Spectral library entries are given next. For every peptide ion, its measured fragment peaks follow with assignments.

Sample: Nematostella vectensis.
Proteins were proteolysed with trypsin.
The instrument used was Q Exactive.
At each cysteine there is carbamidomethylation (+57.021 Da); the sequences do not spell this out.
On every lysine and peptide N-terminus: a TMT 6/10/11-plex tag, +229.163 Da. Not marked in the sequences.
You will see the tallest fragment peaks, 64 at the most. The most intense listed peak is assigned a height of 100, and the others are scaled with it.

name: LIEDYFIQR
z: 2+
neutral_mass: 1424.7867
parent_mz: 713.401
x: [230.169, 726.390, 1268.657, 700.405, 175.118, 863.467, 120.080, 343.253, 1010.535, 1267.659, 1083.542, 315.258, 136.075, 286.150, 456.336, 841.416, 1250.635, 176.159, 970.458, 1196.624, 188.159, 585.378, 1123.619, 982.541, 268.139, 158.092, 112.087, 303.176, 101.071, 116.070, 399.234, 361.209, 242.149, 835.471, 311.137, 376.274, 563.328, 806.373, 1407.772, 416.261, 382.207, 154.060, 333.187, 668.290, 428.342, 358.159, 1065.562, 333.214, 233.164, 507.314, 709.363, 628.420, 426.164, 110.071, 158.135, 449.260, 805.373, 115.086, 157.107, 171.087, 283.143, 555.207, 557.384, 676.329]
RelativeIntensity: [100, 92, 91, 81, 79, 54, 51, 49, 47, 34, 33, 30, 23, 21, 18, 17, 17, 16, 16, 15, 14, 14, 13, 12, 10, 10, 9, 9, 8, 7, 7, 7, 7, 6, 6, 6, 6, 6, 5, 5, 5, 5, 4, 4, 4, 4, 4, 4, 4, 4, 3, 3, 3, 3, 3, 3, 3, 3, 3, 3, 3, 3, 3, 3]
assignment: ["cleaved tag", "y5", null, "b4", "y1", "b5", "imm F", "b1", "b6", null, "y8", "a1", "imm Y", "y2-NH3", "b2", "y6", null, null, "y7", null, null, "b3", "b7", "a6", null, "y1-NH3", "imm R-NH3", "y2", "imm Q", null, "y3-NH3", null, "IQ internal", "a5", "YF internal", null, "y4", null, null, "y3", null, null, null, null, "a2", "IED internal", null, null, null, null, "y5-NH3", null, "DYF internal", null, null, null, null, null, "y1-H2O", null, "YF-CO internal", "EDYF internal", "a3", null]
Probability: 99%

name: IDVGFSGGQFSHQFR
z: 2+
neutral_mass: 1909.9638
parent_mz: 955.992
x: [458.280, 230.169, 1753.836, 1453.692, 1354.623, 1568.717, 140.047, 343.253, 315.258, 1752.838, 175.118, 110.071, 557.348, 1892.955, 1150.534, 614.369, 176.159, 138.055, 369.209, 1090.570, 795.396, 168.065, 1297.602, 1735.822, 1478.755, 1324.671, 761.435, 1681.807, 307.104, 1237.640, 529.353, 188.159, 1063.498, 733.442, 158.136, 674.334, 848.471, 587.303, 450.245, 925.971, 322.185, 120.081, 1551.696, 821.404, 266.123, 731.367, 1306.660, 248.180, 386.295, 717.369, 1436.673, 204.086, 376.274, 150.054, 266.078, 164.047, 1006.482, 136.075, 1337.599, 360.279, 570.277, 289.094, 325.114, 962.511]
RelativeIntensity: [100, 95, 64, 54, 41, 38, 32, 29, 28, 28, 24, 24, 18, 17, 17, 16, 15, 14, 14, 13, 12, 12, 12, 11, 11, 11, 10, 10, 10, 9, 8, 8, 8, 7, 7, 7, 7, 7, 7, 7, 7, 6, 6, 6, 6, 6, 6, 6, 6, 5, 5, 5, 5, 5, 5, 5, 5, 5, 5, 5, 5, 4, 4, 4]
assignment: ["b2", "cleaved tag", null, "y13", "y12", "y14", null, "b1", "a1", null, "y1", "imm H", "b3", null, "y10", "b4", null, null, null, "b9", "b13++", null, "y11", null, null, "b11", "b5", null, null, "b10", "a3", null, "y9", "a5", null, "y5", "b6", "y4", "y3", null, "y2", "imm F", "y14-NH3", "y6", "HQ internal", "b12++", "b11-H2O", null, null, null, "y13-NH3", null, null, null, null, null, "y8", null, "y12-NH3", null, "y4-NH3", null, null, "b8"]
Probability: 99%

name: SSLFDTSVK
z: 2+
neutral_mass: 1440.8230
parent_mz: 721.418
x: [230.169, 1284.697, 779.410, 376.274, 663.421, 1283.701, 517.316, 404.233, 176.159, 317.201, 925.516, 1423.812, 967.487, 562.374, 778.449, 664.383, 475.343, 489.322, 1212.663, 188.159, 880.456, 1266.685, 289.206, 110.071, 1125.632, 1066.558, 949.479, 248.180, 175.118, 1038.593, 1048.545, 120.080, 158.135, 376.239, 140.047, 706.410, 636.389, 1084.566, 343.252, 699.402, 329.237, 136.075, 433.296, 219.146, 499.306, 402.245, 301.242, 229.165, 589.390, 939.494, 480.311, 100.103, 852.461, 386.223, 367.228, 1265.682, 761.408, 1127.565, 102.055, 201.122, 681.413, 642.854, 1254.671, 703.407]
RelativeIntensity: [100, 79, 58, 52, 52, 27, 26, 25, 22, 19, 19, 19, 19, 16, 16, 14, 14, 13, 13, 12, 11, 11, 11, 11, 10, 10, 9, 8, 8, 8, 7, 7, 7, 6, 6, 6, 5, 5, 5, 5, 4, 4, 4, 4, 4, 4, 3, 3, 3, 3, 3, 3, 3, 3, 3, 2, 2, 2, 2, 2, 2, 2, 2, 2]
assignment: ["cleaved tag", null, "b5", "y1", "y4", null, "b3", "b2", null, "b1", "y6", null, "b7", "y3", "y5", "b4", "y2", "a3", null, null, "b6", null, "a1", null, "y8", "b8", "b7-H2O", null, null, "y7", "b8-H2O", "imm F", null, "a2", null, null, "a4", null, null, null, null, null, null, null, "b3-H2O", null, null, null, null, "a7", null, null, "a6", "b2-H2O", null, null, null, null, null, "SL internal", null, null, null, null]
Probability: 99%